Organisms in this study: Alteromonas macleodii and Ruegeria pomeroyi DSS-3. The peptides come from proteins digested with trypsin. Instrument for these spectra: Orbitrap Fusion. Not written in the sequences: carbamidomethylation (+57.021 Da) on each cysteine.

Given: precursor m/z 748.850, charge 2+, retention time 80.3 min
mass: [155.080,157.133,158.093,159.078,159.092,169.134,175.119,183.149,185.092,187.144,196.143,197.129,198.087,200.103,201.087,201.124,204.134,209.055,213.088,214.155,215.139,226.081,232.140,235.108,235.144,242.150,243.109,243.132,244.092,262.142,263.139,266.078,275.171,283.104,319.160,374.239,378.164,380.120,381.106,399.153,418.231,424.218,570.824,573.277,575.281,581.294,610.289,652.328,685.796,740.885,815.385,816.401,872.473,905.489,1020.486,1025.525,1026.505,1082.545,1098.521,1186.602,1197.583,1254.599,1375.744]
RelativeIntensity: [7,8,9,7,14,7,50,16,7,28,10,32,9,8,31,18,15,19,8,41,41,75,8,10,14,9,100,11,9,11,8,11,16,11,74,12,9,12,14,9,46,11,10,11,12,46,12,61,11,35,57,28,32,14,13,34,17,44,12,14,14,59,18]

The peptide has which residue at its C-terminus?
K (lysine).

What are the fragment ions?
262.14 is y2 +DK, 319.16 is y3 +G, 418.23 is y4 +V, 581.29 is y5 +Y, 652.33 is y6 +A, 815.39 is y7 +Y, 1025.53 is y9 +PI, 1082.55 is y10 +G, 1197.58 is y11 +D, 1254.60 is y12 +G, 243.11 is b2 +NQ, 226.08 is b2-NH3, 283.10 is b3-NH3, 155.08 is int. GP, 235.11 is int. YA, 235.14 is int. YV-CO, 263.14 is int. YV

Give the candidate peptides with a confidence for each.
{"NQGDGPIYAYVGDK": "90%"}

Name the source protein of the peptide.
Uncharacterized protein (SPO2243, Q5LR86, Ruegeria pomeroyi), residues 189 to 202.

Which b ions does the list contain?
b2.